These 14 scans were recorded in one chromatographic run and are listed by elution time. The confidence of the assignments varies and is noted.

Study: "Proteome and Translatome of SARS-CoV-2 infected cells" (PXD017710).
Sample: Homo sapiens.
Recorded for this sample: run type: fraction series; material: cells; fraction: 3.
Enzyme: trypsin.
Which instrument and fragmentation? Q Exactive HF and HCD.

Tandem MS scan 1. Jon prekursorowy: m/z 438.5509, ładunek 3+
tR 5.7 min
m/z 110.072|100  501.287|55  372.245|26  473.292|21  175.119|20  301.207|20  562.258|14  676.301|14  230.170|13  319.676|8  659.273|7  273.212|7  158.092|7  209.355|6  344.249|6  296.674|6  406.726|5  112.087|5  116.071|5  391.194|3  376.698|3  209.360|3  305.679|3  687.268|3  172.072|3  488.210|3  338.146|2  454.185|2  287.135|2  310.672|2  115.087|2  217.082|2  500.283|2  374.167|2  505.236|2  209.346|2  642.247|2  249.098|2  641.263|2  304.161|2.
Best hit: (tmt)-AAEHNGNSER [confident]
Matched peaks:
ion	m/z
imm. H	110.072
imm. R-NH3	112.087
y1-NH3	158.092
internal NG	172.072
y1	175.119
internal SE	217.082
tag ion	230.170
a1	273.212
y2-NH3	287.135
b1	301.207
y2	304.161
b4-H2O²⁺	310.672
b4²⁺	319.676
internal AEH	338.146
a2	344.249
b2	372.245
y3-NH3	374.167
b5²⁺	376.698
y3	391.194
a3	473.292
y4-NH3	488.210
b3	501.287
y4	505.236
y5	562.258
y6-NH3	659.273
y6	676.301

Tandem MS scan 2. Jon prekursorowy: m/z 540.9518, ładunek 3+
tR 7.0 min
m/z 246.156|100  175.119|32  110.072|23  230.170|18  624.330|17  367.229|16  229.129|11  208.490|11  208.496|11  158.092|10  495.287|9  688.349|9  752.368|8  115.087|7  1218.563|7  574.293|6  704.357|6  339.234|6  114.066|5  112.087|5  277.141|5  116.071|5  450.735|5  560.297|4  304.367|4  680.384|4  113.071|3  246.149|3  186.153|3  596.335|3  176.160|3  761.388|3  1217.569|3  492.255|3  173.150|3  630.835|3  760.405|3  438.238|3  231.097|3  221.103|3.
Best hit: (tmt)-HQEHRTEIDAR [confident]
Matched peaks:
ion	m/z
imm. H	110.072
imm. R-NH3	112.087
y1-NH3	158.092
y1	175.119
y2-NH3	229.129
tag ion	230.170
internal TE	231.097
y2	246.156
a1	339.234
b1	367.229
b5-NH3²⁺	450.735
b2	495.287
b7²⁺	574.293
a3	596.335
b3	624.330
b8²⁺	630.835
b9²⁺	688.349
y6	704.357
b4	761.388

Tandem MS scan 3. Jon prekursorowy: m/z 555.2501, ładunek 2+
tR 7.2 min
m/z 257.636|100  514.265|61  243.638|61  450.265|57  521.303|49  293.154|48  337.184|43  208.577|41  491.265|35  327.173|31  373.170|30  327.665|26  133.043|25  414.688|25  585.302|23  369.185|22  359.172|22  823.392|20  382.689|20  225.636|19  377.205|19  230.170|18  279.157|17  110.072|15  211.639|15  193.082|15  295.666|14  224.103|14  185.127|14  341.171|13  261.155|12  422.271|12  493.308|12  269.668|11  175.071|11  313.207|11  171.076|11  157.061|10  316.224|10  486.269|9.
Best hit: (tmt)-M(ox)HAC(cam)TASS [confident]
Matched peaks:
ion	m/z
imm. H	110.072
imm. C(cam)	133.043
y2-H2O	175.071
y2	193.082
tag ion	230.170
b4²⁺	373.170
b1	377.205
b5-H2O²⁺	414.688
b2-CH4SO	450.265
a2	486.269
b2	514.265
b3-CH4SO	521.303
b3	585.302

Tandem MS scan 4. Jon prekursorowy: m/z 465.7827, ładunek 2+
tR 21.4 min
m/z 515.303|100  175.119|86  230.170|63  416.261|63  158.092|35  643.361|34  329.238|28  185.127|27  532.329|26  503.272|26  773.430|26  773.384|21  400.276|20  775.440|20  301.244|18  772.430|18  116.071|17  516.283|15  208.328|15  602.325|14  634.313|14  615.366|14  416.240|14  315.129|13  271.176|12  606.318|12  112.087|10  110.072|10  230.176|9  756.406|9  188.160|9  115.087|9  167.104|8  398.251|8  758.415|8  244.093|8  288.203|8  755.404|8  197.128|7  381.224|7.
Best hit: none found

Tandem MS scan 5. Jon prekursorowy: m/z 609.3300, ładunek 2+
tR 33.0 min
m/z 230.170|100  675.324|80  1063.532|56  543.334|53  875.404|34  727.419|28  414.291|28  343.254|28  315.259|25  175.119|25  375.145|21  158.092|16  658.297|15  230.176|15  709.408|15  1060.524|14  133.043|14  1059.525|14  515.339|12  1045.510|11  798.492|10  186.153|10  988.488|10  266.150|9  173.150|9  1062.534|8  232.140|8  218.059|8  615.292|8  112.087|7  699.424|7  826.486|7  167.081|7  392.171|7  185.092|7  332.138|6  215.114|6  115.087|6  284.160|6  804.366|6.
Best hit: (tmt)-IAEPSVC(cam)GR [confident]
Matched peaks:
ion	m/z
imm. R-NH3	112.087
imm. C(cam)	133.043
y1-NH3	158.092
internal PS-H2O	167.081
y1	175.119
internal PS	185.092
y2-NH3	215.114
internal C(cam)G	218.059
tag ion	230.170
y2	232.140
internal PSV-H2O	266.150
internal PSV	284.160
a1	315.259
b1	343.254
y3-NH3	375.145
y3	392.171
b2	414.291
a3	515.339
b3	543.334
y6-NH3	658.297
y6	675.324
a5	699.424
b5-H2O	709.408
b5	727.419
a6	798.492
y7	804.366
b6	826.486
y8	875.404

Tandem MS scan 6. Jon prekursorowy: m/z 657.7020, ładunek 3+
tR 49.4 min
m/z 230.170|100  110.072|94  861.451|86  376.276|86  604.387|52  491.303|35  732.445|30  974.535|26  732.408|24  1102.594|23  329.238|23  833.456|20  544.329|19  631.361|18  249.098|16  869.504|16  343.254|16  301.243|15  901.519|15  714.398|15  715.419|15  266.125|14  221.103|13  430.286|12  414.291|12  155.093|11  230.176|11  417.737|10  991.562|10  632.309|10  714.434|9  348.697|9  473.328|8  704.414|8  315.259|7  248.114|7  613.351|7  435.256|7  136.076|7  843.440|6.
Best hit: (tmt)-VTNSTELQHQLDK(tmt) [confident]
Matched peaks:
ion	m/z
imm. H	110.072
tag ion	230.170
internal QH	266.125
a1	301.243
b1	329.238
y1	376.276
b2	430.286
y5²⁺	435.256
y2	491.303
b3	544.329
y3	604.387
b4-H2O	613.351
b4	631.361
a5	704.414
y4-H2O	714.434
y4-NH3	715.419
b5	732.408
y4	732.445
a6	833.456
b6-H2O	843.440
b6	861.451
y5	869.504
b7	974.535
b8	1102.594

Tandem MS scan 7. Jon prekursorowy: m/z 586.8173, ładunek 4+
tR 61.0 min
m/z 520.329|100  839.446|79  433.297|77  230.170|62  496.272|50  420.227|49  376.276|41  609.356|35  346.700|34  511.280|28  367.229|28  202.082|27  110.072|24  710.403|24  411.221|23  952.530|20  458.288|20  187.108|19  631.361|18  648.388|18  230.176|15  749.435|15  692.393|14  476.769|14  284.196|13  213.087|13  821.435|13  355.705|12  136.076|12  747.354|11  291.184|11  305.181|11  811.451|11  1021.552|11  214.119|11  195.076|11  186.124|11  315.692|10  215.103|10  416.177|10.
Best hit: (tmt)-HELTEISNVDVETQSGK(tmt) [confident]
Matched peaks:
ion	m/z
imm. H	110.072
internal NV-CO	186.124
internal VD-CO	187.108
internal SN	202.082
internal NV	214.119
internal VD	215.103
tag ion	230.170
b3²⁺	305.181
y4-H2O²⁺	315.692
b4-H2O²⁺	346.700
b4²⁺	355.705
b1	367.229
y1	376.276
b5-H2O²⁺	411.221
internal SNVD	416.177
b5²⁺	420.227
y2	433.297
b6²⁺	476.769
b2	496.272
b7-H2O²⁺	511.280
y3	520.329
b3	609.356
y4-NH3	631.361
y4	648.388
b4-H2O	692.393
b4	710.403
y5	749.435
a5	811.451
b5-H2O	821.435
b5	839.446
b6	952.530
b7-H2O	1021.552

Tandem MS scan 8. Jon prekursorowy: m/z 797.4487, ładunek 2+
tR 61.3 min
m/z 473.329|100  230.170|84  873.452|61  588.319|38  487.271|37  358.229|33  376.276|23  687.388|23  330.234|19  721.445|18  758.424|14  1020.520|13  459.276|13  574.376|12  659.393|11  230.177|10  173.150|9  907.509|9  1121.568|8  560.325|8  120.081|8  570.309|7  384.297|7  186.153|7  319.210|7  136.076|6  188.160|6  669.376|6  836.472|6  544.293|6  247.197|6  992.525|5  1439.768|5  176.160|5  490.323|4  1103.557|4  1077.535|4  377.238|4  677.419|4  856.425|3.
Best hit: (tmt)-QETVADFTPK(tmt) [confident]
Matched peaks:
ion	m/z
imm. F	120.081
tag ion	230.170
a1	330.234
b1	358.229
y1	376.276
a2	459.276
y2	473.329
b2	487.271
a3	560.325
b3-H2O	570.309
y3	574.376
b3	588.319
a4	659.393
b4-H2O	669.376
b4	687.388
y4	721.445
b5	758.424
y5	836.472
b6-NH3	856.425
b6	873.452
y6	907.509
a7	992.525
b7	1020.520
b8-H2O	1103.557
b8	1121.568

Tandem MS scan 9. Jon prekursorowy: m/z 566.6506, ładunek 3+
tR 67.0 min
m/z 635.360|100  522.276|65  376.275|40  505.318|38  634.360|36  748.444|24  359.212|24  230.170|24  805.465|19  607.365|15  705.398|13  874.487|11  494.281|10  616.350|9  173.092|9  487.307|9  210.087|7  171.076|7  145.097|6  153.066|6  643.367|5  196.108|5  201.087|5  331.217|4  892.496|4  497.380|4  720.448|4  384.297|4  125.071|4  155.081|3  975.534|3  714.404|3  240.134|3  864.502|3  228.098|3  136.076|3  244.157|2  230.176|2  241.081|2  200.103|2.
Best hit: (tmt)-EYLLGSTAEEK(tmt) [confident]
Matched peaks:
ion	m/z
imm. Y	136.076
internal TA-CO	145.097
internal TA-H2O	155.081
internal TA	173.092
internal AE	201.087
tag ion	230.170
y2-H2O²⁺	244.157
a1	331.217
b1	359.212
y1	376.275
y2-H2O	487.307
a2	494.281
y2	505.318
b2	522.276
a3	607.365
y3-H2O	616.350
y3	634.360
b3	635.360
y4	705.398
a4	720.448
b4	748.444
b5	805.465
a6	864.502
b6-H2O	874.487
b6	892.496
b7-H2O	975.534

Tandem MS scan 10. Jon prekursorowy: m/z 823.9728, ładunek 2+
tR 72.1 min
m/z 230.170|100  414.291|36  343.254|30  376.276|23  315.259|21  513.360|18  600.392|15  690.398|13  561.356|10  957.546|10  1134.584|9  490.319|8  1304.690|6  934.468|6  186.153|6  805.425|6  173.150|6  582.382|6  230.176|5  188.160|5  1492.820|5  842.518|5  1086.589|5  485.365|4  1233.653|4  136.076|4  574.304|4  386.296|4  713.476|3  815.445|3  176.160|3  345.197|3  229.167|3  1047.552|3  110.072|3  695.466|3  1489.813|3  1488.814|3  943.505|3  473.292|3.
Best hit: (tmt)-IAVSIEDEANK(tmt) [confident]
Matched peaks:
ion	m/z
tag ion	230.170
a1	315.259
b1	343.254
y1	376.276
a2	386.296
b2	414.291
y2-NH3	473.292
a3	485.365
y2	490.319
b3	513.360
y3	561.356
b4-H2O	582.382
b4	600.392
y4	690.398
b5-H2O	695.466
b5	713.476
y5	805.425
b6	842.518
y6	934.468
b7	957.546
y7	1047.552
b8	1086.589
y8	1134.584
y9	1233.653
y10	1304.690

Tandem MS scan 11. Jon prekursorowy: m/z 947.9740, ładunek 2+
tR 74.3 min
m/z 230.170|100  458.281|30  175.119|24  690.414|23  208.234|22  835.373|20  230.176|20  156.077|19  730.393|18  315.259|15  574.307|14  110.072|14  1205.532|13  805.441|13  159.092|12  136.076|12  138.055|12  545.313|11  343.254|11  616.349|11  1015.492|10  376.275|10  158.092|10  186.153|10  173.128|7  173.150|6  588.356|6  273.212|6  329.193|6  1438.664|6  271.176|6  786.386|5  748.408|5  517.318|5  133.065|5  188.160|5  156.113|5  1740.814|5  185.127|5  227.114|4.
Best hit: (tmt)-IDSANMNDDITTSLR [confident]
Matched peaks:
ion	m/z
y1-NH3	158.092
y1	175.119
tag ion	230.170
y2-NH3	271.176
a1	315.259
b1	343.254
b2	458.281
a3	517.318
b3	545.313
a4	588.356
b4	616.349
y6	690.414
b5	730.393
y7	805.441
b9	1205.532

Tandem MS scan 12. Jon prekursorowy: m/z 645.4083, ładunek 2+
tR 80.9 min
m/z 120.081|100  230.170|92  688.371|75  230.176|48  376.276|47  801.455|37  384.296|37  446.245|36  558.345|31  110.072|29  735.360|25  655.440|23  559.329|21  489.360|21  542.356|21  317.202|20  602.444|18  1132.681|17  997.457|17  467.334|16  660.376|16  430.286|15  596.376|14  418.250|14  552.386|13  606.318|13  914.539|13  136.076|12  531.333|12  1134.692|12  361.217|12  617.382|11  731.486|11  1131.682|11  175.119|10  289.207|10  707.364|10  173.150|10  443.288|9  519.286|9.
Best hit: (tmt)-SELELLK(tmt) [fairly confident]; else (tmt)-SELEILK(tmt) [doubtful]
The sequence fits with Ile and with Leu.
Matched peaks (first sequence):
ion	m/z
tag ion	230.170
a1	289.207
b1	317.202
y1	376.276
a2	418.250
b2	446.245
y2	489.360
a3	531.333
b3	559.329
y3	602.444
a4	660.376
b4	688.371
y4	731.486
b5	801.455
b6	914.539

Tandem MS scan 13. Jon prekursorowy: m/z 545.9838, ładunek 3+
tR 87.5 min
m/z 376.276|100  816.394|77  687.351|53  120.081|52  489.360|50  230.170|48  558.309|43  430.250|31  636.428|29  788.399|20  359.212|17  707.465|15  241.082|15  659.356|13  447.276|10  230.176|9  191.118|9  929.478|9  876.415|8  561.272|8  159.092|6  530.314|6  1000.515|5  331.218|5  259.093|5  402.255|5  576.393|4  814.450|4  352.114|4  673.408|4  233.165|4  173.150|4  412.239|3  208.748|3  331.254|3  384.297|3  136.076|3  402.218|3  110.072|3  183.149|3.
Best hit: (tmt)-EAQEEIAFLK(tmt) [confident]
Matched peaks:
ion	m/z
imm. F	120.081
tag ion	230.170
internal EE-H2O	241.082
internal EE	259.093
a1	331.218
b1	359.212
y1	376.276
a2	402.255
b2-H2O	412.239
b2	430.250
y2	489.360
a3	530.314
b3	558.309
y3	636.428
a4	659.356
b4	687.351
y4	707.465
a5	788.399
b5	816.394
b6	929.478
b7	1000.515

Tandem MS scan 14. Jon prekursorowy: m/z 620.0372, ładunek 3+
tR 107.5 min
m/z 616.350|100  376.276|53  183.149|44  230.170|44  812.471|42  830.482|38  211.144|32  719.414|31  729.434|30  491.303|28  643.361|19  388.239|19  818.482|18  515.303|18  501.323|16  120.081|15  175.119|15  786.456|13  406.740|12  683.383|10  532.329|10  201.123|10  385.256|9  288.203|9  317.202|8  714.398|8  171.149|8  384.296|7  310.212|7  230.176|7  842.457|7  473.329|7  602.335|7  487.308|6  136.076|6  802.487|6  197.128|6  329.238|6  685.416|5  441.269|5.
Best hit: (tmt)-SAIDLTPIVVEDK(tmt) [confident]
Matched peaks:
ion	m/z
internal PI-CO	183.149
internal PI	211.144
tag ion	230.170
internal PIV	310.212
b1	317.202
y1	376.276
b2	388.239
internal IVVE	441.269
a3	473.329
y2	491.303
b3	501.323
y3-H2O	602.335
b4	616.350
y4	719.414
b5	729.434
a6	802.487
b6-H2O	812.471
y5	818.482
b6	830.482